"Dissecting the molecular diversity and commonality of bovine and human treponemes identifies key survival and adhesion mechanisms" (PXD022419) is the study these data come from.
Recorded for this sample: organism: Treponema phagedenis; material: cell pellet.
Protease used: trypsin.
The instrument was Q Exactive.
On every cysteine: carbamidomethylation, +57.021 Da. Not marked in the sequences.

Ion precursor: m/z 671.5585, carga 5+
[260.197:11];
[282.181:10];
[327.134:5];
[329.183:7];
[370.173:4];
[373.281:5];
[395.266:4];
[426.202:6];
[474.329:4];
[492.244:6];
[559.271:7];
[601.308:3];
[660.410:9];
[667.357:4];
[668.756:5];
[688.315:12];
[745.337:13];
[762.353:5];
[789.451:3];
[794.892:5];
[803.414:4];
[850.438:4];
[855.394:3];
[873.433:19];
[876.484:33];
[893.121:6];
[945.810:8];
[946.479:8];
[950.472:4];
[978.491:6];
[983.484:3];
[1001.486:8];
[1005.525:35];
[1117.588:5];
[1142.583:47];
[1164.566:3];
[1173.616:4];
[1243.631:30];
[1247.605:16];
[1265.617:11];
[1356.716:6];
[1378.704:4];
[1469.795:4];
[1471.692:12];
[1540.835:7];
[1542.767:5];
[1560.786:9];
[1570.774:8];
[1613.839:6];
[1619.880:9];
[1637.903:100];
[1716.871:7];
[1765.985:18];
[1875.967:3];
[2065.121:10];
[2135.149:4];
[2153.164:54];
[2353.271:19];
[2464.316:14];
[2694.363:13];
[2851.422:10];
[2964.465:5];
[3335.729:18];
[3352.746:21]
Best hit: KAETEEGKQSISGGSVKPALLTHESEWTLLK
Estimated confidence: very strong
Molecular formula: C147H241N39O50; Theoretical neutral mass: 3352.7514 Da; Precursor mass error: +1.4 ppm; Matched intensity: 74%; Backbone bonds with an ion: 21 of 30; Precursor neutral mass: 3352.756 Da; Residues the ladder does not order: K1-E3, T4-E5, S10-I11, S12-V16, L30-K31
Assigned peaks:
mz,ion
1637.903,y14+
2153.164,y20+
1142.583,y9+
1005.525,y8+
876.484,y7+
1243.631,y10+
2353.271,y22+
873.433,b8+
1765.985,y15+
2464.316,y23-NH3+
745.337,b7+
2694.363,b26+
688.315,b6+
1471.692,b15-H2O+
260.197,y2+
282.181,internal-PAL
660.410,y5+
1619.880,y14-H2O+
1001.486,b9+
1570.774,b16-H2O+
329.183,b3+
1716.871,b17+
1540.835,y13+
559.271,b5+
492.244,b9-H2O++
1356.716,y11+
794.892,b16++
2964.465,b28-NH3+
373.281,y3+
1469.795,y12+
474.329,y4+
850.438,b17-NH3++
395.266,internal-PALL
2135.149,y20-H2O+
983.484,b9-H2O+
789.451,y6+
601.308,b11++